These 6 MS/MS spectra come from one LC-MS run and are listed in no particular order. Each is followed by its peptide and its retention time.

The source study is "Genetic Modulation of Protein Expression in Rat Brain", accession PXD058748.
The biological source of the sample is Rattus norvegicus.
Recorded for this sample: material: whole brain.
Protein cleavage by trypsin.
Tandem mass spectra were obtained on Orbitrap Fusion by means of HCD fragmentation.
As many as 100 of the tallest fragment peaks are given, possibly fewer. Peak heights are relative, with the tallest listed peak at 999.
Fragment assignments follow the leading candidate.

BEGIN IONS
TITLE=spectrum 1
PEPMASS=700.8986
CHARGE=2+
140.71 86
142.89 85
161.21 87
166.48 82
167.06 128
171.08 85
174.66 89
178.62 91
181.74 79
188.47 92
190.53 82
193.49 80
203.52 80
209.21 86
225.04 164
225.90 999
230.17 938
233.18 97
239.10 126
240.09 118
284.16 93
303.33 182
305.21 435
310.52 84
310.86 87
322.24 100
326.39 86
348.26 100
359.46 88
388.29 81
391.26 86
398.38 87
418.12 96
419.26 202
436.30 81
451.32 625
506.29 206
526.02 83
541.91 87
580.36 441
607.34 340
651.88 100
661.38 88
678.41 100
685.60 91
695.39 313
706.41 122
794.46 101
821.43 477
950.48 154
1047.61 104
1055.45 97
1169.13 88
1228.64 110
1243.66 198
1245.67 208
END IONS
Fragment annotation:
451.32,y1
580.36,y2
695.39,y3
794.46,y4
419.26,b1
506.29,b2
607.34,b3
706.41,b4
821.43,b5
950.48,b6
391.26,a1
678.41,a4
305.21,cleaved tag
What it could be:
1. (tmtpro)-NSTVDEK(tmtpro) [near certain, 99%]
RT: 43.6 min

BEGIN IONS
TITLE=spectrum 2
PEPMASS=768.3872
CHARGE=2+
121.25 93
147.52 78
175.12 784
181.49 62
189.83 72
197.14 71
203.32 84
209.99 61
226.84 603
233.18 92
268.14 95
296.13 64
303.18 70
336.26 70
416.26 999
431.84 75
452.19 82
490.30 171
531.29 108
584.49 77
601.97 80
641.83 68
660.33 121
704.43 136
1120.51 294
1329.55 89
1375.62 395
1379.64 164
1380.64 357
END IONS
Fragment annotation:
175.12,y1
303.18,y2
416.26,y3
531.29,y4
660.33,y5
490.30,b2
1120.51,b7
What it could be:
1. (tmtpro)-GQQEEEDLQR [near certain, 99%]
RT: 35.3 min

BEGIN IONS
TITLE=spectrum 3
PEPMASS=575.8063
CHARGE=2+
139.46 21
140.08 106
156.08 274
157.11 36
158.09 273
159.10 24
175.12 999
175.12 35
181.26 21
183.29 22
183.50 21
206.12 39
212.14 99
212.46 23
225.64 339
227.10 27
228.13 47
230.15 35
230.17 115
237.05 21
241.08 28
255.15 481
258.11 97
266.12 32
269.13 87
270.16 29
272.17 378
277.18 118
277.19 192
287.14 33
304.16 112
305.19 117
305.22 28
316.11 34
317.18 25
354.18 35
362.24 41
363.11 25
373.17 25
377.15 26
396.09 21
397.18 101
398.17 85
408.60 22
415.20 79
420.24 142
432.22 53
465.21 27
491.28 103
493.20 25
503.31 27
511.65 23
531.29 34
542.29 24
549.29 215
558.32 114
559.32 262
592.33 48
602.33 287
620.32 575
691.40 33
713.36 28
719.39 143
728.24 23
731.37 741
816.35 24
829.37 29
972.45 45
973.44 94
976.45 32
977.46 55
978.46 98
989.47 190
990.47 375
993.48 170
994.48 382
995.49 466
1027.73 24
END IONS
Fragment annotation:
175.12,y1
304.16,y2
432.22,y3
531.29,y4
602.33,y5
731.37,y6
420.24,b1
549.29,b2
620.32,b3
719.39,b4
157.11,y1-H2O
158.09,y1-NH3
287.14,y2-NH3
415.20,y3-NH3
713.36,y6-H2O
592.33,a3
691.40,a4
305.22,cleaved tag
What it could be:
1. (tmtpro)-DEAVQER [near certain, 99%]
RT: 23.8 min

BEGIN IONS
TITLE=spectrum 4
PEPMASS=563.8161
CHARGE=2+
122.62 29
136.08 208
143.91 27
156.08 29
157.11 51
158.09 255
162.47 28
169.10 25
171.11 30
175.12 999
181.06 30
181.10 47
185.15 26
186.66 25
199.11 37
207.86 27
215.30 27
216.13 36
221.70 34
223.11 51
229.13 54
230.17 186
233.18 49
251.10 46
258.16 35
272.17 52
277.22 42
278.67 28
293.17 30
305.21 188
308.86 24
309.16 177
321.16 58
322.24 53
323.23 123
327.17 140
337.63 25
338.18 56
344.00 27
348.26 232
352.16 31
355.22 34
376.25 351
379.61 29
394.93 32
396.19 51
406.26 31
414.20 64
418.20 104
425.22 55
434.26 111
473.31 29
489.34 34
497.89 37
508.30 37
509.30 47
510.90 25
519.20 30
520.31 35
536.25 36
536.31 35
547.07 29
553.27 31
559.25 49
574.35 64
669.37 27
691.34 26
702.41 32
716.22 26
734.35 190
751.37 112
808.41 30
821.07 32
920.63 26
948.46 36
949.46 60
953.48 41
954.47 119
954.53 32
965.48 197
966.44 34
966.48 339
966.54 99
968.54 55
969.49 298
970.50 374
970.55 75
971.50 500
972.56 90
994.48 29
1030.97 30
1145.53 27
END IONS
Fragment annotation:
175.12,y1
338.18,y2
425.22,y3
553.27,y4
751.37,y6
376.25,b1
473.31,b2
574.35,b3
702.41,b4
157.11,y1-H2O
158.09,y1-NH3
321.16,y2-NH3
536.25,y4-NH3
734.35,y6-NH3
348.26,a1
309.16,internal-PTQ-H2O
327.17,internal-PTQ
414.20,internal-PTQS
136.08,imm Y
305.21,cleaved tag
What it could be:
1. (tmtpro)-APTQSYR [near certain, 98%]
RT: 31.8 min

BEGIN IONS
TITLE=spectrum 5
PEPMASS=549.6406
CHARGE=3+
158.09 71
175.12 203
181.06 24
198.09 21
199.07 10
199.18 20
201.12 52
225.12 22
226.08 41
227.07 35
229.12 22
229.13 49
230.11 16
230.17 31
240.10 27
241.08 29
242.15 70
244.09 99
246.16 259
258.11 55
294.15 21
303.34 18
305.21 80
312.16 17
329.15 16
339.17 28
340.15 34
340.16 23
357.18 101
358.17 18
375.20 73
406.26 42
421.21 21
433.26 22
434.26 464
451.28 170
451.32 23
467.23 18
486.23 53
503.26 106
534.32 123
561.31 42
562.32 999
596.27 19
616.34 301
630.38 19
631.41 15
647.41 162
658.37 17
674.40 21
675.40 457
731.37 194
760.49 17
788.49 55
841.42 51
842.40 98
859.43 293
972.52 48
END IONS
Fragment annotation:
175.12,y1
246.16,y2
375.20,y3
503.26,y4
616.34,y5
731.37,y6
859.43,y7
972.52,y8
434.26,b1
562.32,b2
675.40,b3
788.49,b4
158.09,y1-NH3
229.13,y2-NH3
358.17,y3-NH3
486.23,y4-NH3
841.42,y7-H2O
842.40,y7-NH3
421.21,y7-H2O^2
658.37,b3-NH3
406.26,a1
534.32,a2
647.41,a3
760.49,a4
201.12,internal-DL-CO
229.12,internal-DL
230.11,internal-QE-CO
240.10,internal-QE-H2O
242.15,internal-QL
244.09,internal-QD
258.11,internal-QE
329.15,internal-QEA
357.18,internal-IQD
305.21,cleaved tag
What it could be:
1. (tmtpro)-EQLIQDLQEAR [near certain, 99%]
RT: 100.2 min

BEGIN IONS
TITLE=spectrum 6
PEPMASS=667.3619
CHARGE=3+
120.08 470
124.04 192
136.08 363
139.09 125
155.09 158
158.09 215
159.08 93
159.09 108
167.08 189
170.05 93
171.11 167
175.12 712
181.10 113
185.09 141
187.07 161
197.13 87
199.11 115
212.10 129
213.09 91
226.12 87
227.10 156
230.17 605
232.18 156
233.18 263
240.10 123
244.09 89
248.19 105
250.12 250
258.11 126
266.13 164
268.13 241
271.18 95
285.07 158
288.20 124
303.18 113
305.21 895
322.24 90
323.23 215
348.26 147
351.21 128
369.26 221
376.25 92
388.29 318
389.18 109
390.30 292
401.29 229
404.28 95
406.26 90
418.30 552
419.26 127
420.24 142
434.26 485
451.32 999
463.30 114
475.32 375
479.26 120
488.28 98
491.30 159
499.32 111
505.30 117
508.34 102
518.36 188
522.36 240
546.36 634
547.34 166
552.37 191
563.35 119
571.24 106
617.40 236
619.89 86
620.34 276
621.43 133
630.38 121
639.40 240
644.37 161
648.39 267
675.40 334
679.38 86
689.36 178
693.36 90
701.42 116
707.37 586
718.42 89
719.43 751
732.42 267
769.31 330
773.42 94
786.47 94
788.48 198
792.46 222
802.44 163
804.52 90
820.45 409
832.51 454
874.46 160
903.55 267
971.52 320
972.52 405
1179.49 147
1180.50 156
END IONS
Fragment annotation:
451.32,y1
552.37,y2
639.40,y3
786.47,y4
491.30,b1
620.34,b2
707.37,b3
820.45,b4
479.26,b5^2
689.36,b3-H2O
802.44,b4-H2O
463.30,a1
679.38,a3
792.46,a4
120.08,imm F
159.09,imm W
305.21,cleaved tag
What it could be:
1. (tmtpro)-WESLHQEFSTK(tmtpro) [near certain, 99%]
RT: 97.4 min